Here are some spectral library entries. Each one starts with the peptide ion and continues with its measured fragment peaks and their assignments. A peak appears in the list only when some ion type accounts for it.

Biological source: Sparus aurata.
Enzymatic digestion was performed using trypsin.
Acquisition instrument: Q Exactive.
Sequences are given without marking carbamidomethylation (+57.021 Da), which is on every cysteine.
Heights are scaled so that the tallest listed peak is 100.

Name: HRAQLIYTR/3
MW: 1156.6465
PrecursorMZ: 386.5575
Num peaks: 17
84.045 17 imm Q-NH3
86.097 100 imm L/I
101.071 3 imm Q
110.072 49 imm H
112.087 7 imm R-NH3
136.076 22 imm Y
157.108 3 y1-H2O+
158.092 4 y1-NH3+
175.119 25 y1+
247.134 9 b4++
276.167 2 y2+
380.879 3 parent-NH3+++
439.229 17 y3+
493.261 7 b4+
552.313 7 y4+
578.353 3 a5+
606.346 3 b5+
Estimated probability: 0.85